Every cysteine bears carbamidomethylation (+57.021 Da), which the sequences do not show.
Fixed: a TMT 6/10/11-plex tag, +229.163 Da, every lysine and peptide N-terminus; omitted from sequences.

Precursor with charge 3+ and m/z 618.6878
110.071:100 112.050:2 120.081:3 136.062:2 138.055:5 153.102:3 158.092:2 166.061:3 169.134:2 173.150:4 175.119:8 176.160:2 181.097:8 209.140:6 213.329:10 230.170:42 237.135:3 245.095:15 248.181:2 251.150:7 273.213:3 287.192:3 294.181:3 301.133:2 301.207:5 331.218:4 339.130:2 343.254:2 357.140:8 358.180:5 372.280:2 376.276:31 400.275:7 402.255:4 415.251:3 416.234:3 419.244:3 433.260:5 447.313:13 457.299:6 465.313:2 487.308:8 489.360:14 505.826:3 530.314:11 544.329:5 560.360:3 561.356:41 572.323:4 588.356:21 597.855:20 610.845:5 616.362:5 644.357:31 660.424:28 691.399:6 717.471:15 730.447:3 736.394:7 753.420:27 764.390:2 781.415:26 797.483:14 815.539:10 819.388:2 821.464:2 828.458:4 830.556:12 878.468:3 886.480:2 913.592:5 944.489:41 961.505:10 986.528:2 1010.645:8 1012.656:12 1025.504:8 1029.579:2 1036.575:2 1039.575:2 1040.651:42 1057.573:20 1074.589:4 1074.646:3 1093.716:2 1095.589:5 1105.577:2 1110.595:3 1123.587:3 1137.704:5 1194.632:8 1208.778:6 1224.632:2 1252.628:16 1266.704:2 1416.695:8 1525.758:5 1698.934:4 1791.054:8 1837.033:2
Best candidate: GISTPGSDLHVNAK
Confidence in the match: 99%
Also possible: none found
Calculated mass: 1853.0413 Da
Explained intensity: 43%
Protein match: Neuroblast differentiation-associated protein AHNAK (AHNAK, Q09666)
Residues: 5412-5425
Taxon: Homo sapiens
Measured neutral mass: 1853.042 Da
Cleavage: one end was not made by the enzyme
Fragment assignments: [(376.276, "y1"), (447.313, "y2"), (561.356, "y3"), (660.424, "y4"), (797.483, "y5"), (1266.704, "y10"), (287.192, "b1"), (400.275, "b2"), (487.308, "b3"), (588.356, "b4"), (944.489, "b8"), (1057.573, "b9"), (1194.632, "b10"), (544.329, "y3-NH3"), (372.280, "a2"), (560.360, "a4"), (1029.579, "a9"), (357.140, "internal-PGSD"), (110.071, "imm. H"), (230.170, "intact tag")]

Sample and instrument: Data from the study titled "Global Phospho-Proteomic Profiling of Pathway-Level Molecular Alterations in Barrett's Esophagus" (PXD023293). The sample originates from Homo sapiens. The sample: material: esophageal biopsy; multiplexed: Barrett's esophagus, paired adjacent normal and non-Barrett's control biopsies. Digestion: trypsin. Measured on Q Exactive HF-X. Processing: isotope clusters collapsed and converted to charge 1; other peaks left as measured.